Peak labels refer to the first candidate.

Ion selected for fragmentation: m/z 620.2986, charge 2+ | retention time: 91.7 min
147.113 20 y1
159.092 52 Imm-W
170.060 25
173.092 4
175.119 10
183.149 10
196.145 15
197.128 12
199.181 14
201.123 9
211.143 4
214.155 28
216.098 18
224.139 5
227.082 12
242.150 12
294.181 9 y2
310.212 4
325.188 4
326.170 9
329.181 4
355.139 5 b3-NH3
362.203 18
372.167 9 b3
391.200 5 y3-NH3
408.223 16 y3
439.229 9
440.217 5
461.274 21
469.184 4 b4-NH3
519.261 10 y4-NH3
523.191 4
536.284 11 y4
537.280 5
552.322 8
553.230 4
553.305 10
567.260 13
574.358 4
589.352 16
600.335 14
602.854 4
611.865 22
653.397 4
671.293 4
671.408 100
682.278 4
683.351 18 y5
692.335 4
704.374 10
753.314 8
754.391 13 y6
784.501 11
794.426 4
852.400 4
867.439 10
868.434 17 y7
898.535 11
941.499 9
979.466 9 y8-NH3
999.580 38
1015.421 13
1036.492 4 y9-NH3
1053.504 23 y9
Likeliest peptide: WGQNAFQNFK
Assignment confidence: near certain
Competing matches: none found
Mods: none
Precursor mass error: -0.5 ppm
Explained intensity: 27%
Backbone bonds with an ion: 8 of 9
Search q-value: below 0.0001
Stretches of unproven order: G2-Q3
Apparently also in the isolation window: QITNIPIVGGTK, 2+, precursor 620.87. Ions: b2 (242.150) | y4 (362.203) | y5 (461.274) | y6 (574.358) | y7 (671.408) | y9 (898.535) | y10 (999.580)

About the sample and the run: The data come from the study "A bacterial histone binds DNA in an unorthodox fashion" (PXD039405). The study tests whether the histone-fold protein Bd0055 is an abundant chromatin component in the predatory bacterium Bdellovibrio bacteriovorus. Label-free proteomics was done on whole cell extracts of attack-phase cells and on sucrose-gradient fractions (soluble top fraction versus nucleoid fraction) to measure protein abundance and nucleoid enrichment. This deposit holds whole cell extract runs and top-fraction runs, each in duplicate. Recorded for this sample: organism: Bdellovibrio bacteriovorus; material: cells; extract: whole cell extract; method: Q Exactive, HCD, 120 min gradient. Cleaved with trypsin. The method of fragmentation was HCD.